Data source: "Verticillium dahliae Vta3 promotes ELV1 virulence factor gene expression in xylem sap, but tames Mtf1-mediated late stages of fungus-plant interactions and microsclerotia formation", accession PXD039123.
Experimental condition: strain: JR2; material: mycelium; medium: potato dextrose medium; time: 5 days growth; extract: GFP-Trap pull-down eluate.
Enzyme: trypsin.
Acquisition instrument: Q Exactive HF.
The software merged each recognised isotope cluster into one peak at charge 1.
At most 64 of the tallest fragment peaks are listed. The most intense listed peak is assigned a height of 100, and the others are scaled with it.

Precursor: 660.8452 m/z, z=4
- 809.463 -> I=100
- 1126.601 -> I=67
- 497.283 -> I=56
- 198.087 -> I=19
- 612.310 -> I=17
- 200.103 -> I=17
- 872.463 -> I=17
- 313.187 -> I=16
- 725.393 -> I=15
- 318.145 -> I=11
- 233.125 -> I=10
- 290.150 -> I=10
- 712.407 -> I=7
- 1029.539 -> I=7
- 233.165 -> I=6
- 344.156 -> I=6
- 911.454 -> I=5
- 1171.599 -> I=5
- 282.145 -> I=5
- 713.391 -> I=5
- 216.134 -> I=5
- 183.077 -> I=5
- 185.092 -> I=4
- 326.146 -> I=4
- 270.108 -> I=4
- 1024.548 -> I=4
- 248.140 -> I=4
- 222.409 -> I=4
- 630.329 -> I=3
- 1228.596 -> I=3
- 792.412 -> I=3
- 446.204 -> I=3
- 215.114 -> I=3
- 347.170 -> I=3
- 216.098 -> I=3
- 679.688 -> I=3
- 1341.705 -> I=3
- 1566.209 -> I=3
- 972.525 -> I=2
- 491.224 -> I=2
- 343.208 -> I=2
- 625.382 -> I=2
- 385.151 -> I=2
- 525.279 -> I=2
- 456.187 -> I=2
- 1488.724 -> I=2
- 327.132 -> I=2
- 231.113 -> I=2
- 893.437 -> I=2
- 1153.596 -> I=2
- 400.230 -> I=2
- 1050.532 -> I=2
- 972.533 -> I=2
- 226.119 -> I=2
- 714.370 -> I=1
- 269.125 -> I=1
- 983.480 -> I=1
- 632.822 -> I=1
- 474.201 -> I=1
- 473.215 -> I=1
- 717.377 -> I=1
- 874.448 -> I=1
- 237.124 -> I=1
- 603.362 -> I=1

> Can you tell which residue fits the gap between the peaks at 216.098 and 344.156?
The distance between the peaks is 128.058, which fits the residue mass of glutamine (Q), 128.059.

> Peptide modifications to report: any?
None.

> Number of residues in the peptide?
26 residues long.

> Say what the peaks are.
mz,ion
343.208,y3
400.230,y4
497.283,y5
625.382,y6
313.187,y6 2+
712.407,y7
809.463,y8
972.525,y9
1029.539,y10
1126.601,y11
679.688,y20 3+
717.377,y21 3+
216.098,b3
344.156,b4
491.224,b5
198.087,b3-H2O
326.146,b4-H2O
327.132,b4-NH3
473.215,b5-H2O
474.201,b5-NH3
185.092,int PS
200.103,int AQ
216.134,int SK
226.119,int PGA
270.108,int PGD
318.145,int PGY
347.170,int AQF

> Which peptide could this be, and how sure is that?
GSAQFLSVRPGDPTTPGYPSKPGAPR
Posterior probability: 0.99
Lower-ranked matches: none

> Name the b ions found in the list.
b3, b4 and b5.